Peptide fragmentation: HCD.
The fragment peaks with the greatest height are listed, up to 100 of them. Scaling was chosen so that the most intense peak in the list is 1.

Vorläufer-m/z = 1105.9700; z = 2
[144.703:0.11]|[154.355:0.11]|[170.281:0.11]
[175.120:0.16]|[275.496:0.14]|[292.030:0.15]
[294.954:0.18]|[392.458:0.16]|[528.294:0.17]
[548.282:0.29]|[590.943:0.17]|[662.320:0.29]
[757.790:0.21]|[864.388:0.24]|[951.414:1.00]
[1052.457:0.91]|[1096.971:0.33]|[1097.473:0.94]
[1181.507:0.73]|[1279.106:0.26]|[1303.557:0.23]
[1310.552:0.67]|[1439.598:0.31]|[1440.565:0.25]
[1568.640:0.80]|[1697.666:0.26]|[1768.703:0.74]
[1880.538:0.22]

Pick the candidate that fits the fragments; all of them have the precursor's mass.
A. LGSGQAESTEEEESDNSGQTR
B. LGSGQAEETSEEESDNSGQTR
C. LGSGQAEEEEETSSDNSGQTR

The answer is LGSGQAEEEEETSSDNSGQTR, option C. Count the b and y ions that match: 7 for A, 8 for B and 12 for C.

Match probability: 99%
Fragment assignments: 175.120 y1, 548.282 y5, 662.320 y6, 864.388 y8, 951.414 y9, 1052.457 y10, 1096.971 p-18(2+), 1097.473 p-17(2+), 1181.507 y11, 1310.552 y12, 1439.598 y13, 1568.640 y14, 1697.666 y15, 1768.703 y16